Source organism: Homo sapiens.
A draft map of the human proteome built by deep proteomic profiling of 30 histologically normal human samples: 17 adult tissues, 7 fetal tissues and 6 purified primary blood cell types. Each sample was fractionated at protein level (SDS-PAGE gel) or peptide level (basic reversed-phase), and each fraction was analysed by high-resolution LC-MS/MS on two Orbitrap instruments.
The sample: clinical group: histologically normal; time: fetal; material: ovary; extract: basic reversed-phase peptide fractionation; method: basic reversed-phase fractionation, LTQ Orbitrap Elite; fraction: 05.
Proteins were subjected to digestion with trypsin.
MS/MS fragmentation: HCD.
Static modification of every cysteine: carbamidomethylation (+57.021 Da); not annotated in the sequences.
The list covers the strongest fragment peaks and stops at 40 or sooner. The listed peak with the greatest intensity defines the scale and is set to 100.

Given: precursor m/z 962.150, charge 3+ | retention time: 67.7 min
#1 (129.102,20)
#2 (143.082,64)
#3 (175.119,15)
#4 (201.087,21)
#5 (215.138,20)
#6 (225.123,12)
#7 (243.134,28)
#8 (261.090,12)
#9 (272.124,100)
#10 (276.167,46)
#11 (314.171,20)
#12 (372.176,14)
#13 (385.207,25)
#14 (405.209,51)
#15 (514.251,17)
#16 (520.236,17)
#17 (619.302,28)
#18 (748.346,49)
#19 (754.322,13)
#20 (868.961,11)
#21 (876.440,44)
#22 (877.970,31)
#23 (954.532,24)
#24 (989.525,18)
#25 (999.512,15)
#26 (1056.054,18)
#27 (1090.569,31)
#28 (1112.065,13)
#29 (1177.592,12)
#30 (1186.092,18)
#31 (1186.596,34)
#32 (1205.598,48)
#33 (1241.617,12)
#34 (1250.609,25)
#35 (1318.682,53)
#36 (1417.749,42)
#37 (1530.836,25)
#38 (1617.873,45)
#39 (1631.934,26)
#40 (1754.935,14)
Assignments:
- b3, 272.124
- b2, 143.082
- y11, 1318.682
- y3, 405.209
- y6, 748.346
- y10, 1205.598
- y2, 276.167
- y14, 1617.873
- y7, 876.440
- y12, 1417.749
- y20(2+) isotope, 1186.596
- y15(2+), 877.970
- y9, 1090.569
- y5, 619.302
- int. EL, 243.134
- y13, 1530.836
- y21(2+), 1250.609
- b4, 385.207
- int. AE, 201.087
- int. TL, 215.138
- int. AEL, 314.171
- y18(2+), 1056.054
- y20(2+), 1186.092
- y8, 989.525
- y4, 520.236
- b5, 514.251
- y1, 175.119
- y17(2+), 999.512
- y15, 1754.935
- int. ELE, 372.176
- y19-17(2+), 1112.065
- y21-18(2+), 1241.617
- int. EM, 261.090
- int. EL-18, 225.123
- y15-18(2+), 868.961
Matches:
  AAELEMELNEHSLVIDTLKEVDETR [0.99]
PTMs: none | Backbone bonds with an ion: 21 of 24 | From protein: Prefoldin subunit 2 (PFDN2, Q9UHV9) | Residues: 44-68 | Protein's organism: Homo sapiens | Stretches of unproven order: M6-E7, N9-E10